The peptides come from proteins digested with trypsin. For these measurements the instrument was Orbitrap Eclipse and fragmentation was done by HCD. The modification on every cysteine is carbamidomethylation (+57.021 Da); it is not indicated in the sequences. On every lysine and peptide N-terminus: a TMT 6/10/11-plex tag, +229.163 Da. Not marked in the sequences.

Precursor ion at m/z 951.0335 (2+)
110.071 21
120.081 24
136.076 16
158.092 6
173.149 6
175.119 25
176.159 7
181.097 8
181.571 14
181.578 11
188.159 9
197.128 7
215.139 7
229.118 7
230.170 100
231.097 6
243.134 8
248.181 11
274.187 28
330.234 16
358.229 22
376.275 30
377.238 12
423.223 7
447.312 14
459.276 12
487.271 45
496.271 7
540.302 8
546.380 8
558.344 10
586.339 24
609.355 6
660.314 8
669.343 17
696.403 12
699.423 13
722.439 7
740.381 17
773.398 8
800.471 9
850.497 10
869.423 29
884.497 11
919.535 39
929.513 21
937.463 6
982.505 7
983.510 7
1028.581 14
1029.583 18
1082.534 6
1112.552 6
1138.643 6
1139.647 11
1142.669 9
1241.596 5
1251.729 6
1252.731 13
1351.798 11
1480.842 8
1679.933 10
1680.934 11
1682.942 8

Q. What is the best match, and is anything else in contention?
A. QEVLTEVIPM(ox)LEVR
Probability: 99%
Next best: none

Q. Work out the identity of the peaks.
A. y1-NH3 158.092, y1 175.119, intact tag 230.170, y2 274.187, a1 330.234, b1 358.229, a2 459.276, b2 487.271, a3 558.344, b3 586.339, y6-CH4SO 696.403, b4 699.423, b5 800.471, b6 929.513, b7 1028.581, b7 M+1 1029.583, y10-CH4SO 1138.643, y11-CH4SO 1251.729
Likely co-fragmented peptide: FYEAELEELDFQGATEESRQHINTWVAK (4+, m/z 950.48): y1 376.275, y2 447.312, b2 540.302, y3 546.380, b3 669.343, b4 740.381, b5 869.423, b6 982.505